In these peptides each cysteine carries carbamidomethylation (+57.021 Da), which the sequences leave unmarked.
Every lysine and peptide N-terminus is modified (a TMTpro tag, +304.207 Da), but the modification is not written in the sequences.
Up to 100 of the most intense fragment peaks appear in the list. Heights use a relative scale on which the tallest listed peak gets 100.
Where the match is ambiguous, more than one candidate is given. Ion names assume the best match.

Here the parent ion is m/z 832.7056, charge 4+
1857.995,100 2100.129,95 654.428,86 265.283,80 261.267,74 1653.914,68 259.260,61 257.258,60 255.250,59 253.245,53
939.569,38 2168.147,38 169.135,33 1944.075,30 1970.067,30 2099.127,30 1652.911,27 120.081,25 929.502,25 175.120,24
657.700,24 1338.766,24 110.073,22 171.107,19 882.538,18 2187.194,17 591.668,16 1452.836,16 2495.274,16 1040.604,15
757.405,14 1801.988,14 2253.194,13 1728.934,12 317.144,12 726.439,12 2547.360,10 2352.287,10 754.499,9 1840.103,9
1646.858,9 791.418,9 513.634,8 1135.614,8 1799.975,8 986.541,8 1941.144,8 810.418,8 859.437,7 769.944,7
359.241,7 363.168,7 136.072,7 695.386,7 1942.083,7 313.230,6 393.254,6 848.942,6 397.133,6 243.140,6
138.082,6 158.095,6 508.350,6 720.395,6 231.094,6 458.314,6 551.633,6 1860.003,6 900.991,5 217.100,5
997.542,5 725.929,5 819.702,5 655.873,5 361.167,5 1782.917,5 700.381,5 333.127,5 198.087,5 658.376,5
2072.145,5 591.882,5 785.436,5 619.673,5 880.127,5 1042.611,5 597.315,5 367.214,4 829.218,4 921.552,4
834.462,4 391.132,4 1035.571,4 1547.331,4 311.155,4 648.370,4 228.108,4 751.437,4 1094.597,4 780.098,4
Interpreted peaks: immonium H at 110.073, immonium F at 120.081, y1-NH3 at 158.095, y1 at 175.120, y3 at 359.241, y4 at 458.314, b8^3 at 513.634, y6 at 654.428, b12^3 at 657.700, b7^2 at 726.439, b8^2 at 769.944, y8 at 882.538, b10^2 at 900.991, y9-H2O at 921.552, b11^2 at 929.502, y9 at 939.569, y19-H2O^2 at 986.541, y10 at 1040.604, b15-H2O^2 at 1135.614, b6 at 1338.766, b9 at 1653.914, b11 at 1857.995, a13 at 2072.145, b13 at 2100.129, b14 at 2187.194
Proposed peptides:
#1 KTFSHELSDFGLESTTGEVPVVAIR, probability 99%
Modifications: only the fixed ones
Calculated monoisotopic mass: 3326.8008 Da
Intensity explained: 39%
Cleavages seen: 16 of 24
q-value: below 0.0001
Neutral mass: 3326.793 Da

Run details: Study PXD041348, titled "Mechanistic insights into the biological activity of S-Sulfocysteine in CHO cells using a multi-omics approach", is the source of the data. Species of origin: Cricetulus griseus. Sample details: run type: fraction series; strain: CHO-K1 GS; material: cells; extract: tryptic peptides, high pH reversed-phase fraction; fraction: fraction 3. The proteins underwent trypsin digestion. MS/MS acquired on timsTOF Pro.